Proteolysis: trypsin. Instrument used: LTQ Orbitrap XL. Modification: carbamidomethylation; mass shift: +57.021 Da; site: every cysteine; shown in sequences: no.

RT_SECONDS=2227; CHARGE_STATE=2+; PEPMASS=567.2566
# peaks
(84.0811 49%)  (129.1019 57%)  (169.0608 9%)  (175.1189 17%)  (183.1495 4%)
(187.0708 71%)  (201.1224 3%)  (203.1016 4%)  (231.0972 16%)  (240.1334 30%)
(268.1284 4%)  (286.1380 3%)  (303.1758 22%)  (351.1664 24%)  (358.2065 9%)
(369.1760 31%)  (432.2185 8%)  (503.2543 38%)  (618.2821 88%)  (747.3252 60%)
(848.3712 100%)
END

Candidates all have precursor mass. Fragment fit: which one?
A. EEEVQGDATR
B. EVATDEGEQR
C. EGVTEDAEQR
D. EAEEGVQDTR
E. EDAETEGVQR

EGVTEDAEQR, candidate C. b and y ions matched to peaks: 1 for A, 4 for B, 9 for C, 1 for D and 2 for E.

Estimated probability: 0.99
Interpreted peaks:
b2-H2O: 169.0608
y1: 175.1189
b2: 187.0708
internal-VT: 201.1224
internal-TE-CO: 203.1016
internal-TE: 231.0972
b3-H2O: 268.1284
b3: 286.1380
y2: 303.1758
b4-H2O: 369.1760
y3: 432.2185
y4: 503.2543
y5: 618.2821
y6: 747.3252
y7: 848.3712